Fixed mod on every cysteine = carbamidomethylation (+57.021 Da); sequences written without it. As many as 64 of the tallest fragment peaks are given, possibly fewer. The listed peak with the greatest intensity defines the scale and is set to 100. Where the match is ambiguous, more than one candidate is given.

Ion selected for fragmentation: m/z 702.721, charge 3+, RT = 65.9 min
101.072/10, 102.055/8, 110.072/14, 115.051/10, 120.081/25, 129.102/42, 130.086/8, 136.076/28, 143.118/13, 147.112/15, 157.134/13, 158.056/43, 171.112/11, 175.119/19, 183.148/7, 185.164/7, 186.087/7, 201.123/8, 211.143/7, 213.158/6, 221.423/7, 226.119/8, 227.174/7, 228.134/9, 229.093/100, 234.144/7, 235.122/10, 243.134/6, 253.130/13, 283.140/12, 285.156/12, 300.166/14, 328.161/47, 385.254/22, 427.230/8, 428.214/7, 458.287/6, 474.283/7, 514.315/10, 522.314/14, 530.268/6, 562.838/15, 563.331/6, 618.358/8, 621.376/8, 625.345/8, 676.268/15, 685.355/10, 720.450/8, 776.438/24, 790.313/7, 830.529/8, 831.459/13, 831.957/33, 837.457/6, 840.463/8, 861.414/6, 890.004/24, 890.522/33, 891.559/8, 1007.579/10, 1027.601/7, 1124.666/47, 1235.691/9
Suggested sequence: (+43.01)-NAVVQGLEQPHGLVVHPLR - high
Elemental formula: C93H152N30O26
Calculated monoisotopic mass: 2105.1494 Da
Source protein: Prolow-density lipoprotein receptor-related protein 1 (LRP1, Q07954)
Location: 1695-1713
Taxon: Homo sapiens
Precursor neutral mass: 2105.141 Da
What each peak is:
101.072/10 imm Q, 102.055/8 imm E, 110.072/14 imm H, 115.051/10 ?, 120.081/25 ?, 129.102/42 ?, 130.086/8 ?, 136.076/28 ?, 143.118/13 int AV-CO, 147.112/15 ?, 157.134/13 ?, 158.056/43 b1+, 171.112/11 int AV, 175.119/19 y1+, 183.148/7 int PL-CO, 185.164/7 int LV-CO, 186.087/7 int QG, 201.123/8 ?, 211.143/7 int PL, 213.158/6 int LV, 221.423/7 ?, 226.119/8 int QP, 227.174/7 ?, 228.134/9 int VQ, 229.093/100 b2+, 234.144/7 ?, 235.122/10 ?, 243.134/6 int LE, 253.130/13 ?, 283.140/12 ?, 285.156/12 int VQG, 300.166/14 a3+, 328.161/47 b3+, 385.254/22 y3+, 427.230/8 b4+, 428.214/7 int QGLE, 458.287/6 ?, 474.283/7 ?, 514.315/10 y9++, 522.314/14 y4+, 530.268/6 ?, 562.838/15 y10++, 563.331/6 ?, 618.358/8 y11-NH3++, 621.376/8 y5+, 625.345/8 ?, 676.268/15 ?, 685.355/10 ?, 720.450/8 y6+, 776.438/24 y14++, 790.313/7 ?, 830.529/8 ?, 831.459/13 y15-H2O++, 831.957/33 y15-NH3++, 837.457/6 ?, 840.463/8 y15++, 861.414/6 ?, 890.004/24 y16++, 890.522/33 ?, 891.559/8 ?, 1007.579/10 ?, 1027.601/7 ?, 1124.666/47 y10+, 1235.691/9 y11-NH3+

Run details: Taxonomy: Homo sapiens. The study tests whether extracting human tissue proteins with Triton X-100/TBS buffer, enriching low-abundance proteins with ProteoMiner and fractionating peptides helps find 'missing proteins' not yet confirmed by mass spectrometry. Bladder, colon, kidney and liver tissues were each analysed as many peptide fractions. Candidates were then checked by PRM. Sample conditions: material: liver tissue; method: LC-MS/MS, Q Exactive HF. Proteins were cut into peptides with trypsin. Fragmentation method: HCD.